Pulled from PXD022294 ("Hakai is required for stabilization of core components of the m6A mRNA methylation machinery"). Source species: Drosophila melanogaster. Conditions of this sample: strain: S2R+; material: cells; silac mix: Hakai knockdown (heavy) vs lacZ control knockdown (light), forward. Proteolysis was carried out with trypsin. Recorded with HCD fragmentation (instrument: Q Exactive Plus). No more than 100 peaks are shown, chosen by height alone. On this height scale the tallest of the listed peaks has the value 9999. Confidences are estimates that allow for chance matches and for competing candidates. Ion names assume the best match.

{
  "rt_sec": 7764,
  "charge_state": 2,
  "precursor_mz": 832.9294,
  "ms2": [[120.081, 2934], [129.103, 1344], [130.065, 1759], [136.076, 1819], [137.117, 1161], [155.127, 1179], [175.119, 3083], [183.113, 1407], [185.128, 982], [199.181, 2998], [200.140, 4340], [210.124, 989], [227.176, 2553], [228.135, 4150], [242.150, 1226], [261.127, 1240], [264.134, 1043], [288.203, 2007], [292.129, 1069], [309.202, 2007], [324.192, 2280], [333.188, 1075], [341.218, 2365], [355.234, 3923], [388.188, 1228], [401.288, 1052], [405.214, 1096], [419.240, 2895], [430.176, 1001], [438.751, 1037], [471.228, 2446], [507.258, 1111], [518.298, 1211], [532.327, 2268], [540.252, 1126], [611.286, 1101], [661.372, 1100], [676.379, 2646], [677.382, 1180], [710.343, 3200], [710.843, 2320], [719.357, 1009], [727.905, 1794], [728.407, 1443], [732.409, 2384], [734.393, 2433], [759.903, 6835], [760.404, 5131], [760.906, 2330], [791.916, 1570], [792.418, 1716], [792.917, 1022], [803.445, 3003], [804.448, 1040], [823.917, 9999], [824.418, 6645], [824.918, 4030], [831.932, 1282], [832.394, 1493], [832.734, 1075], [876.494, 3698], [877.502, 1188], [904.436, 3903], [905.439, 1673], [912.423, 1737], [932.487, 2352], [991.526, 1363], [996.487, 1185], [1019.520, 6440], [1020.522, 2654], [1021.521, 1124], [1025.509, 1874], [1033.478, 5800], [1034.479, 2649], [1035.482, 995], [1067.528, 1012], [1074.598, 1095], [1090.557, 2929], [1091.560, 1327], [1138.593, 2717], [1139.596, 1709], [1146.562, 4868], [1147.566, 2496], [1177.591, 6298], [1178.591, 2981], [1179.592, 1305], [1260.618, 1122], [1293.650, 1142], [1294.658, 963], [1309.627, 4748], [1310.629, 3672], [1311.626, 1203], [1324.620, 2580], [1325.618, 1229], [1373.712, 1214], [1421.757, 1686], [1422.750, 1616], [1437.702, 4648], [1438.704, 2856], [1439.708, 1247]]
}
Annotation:
175.12 → y1+
200.14 → a2+
210.12 → b2-H2O+
228.14 → b2+
288.20 → y2+
324.19 → b3-NH3+
341.22 → b3+
401.29 → y3+
471.23 → b4-NH3+
532.33 → y4+
661.37 → y5+
719.36 → y13++
732.41 → y6+
803.45 → y7+
804.45 → y7+ M+1
823.92 → precursor-H2O++
824.42 → precursor-H2O++ M+1
824.92 → precursor-H2O++ M+2
932.49 → y8+
1019.52 → y9+
1020.52 → y9+ M+1
1021.52 → y9+ M+2
1090.56 → y10+
1091.56 → y10+ M+1
1177.59 → y11+
1178.59 → y11+ M+1
1179.59 → y11+ M+2
1260.62 → y12-CH4SO+
1324.62 → y12+
1325.62 → y12+ M+1
1373.71 → y13-CH4SO+
1437.70 → y13+
1438.70 → y13+ M+1
1439.71 → y13+ M+2
Top hit: QVLM(ox)SASEAAEMILR
Reliability: probable, 90%
Modifications: oxidation on M4 | Elemental formula: C69H121N19O24S2 | Theoretical neutral mass: 1663.8273 Da | Error: +10.2 ppm | Bonds covered: 13 of 14 | Protein match: T-complex protein 1 subunit beta (CCT2, Q9W392) | Order taken from the database: Q1-V2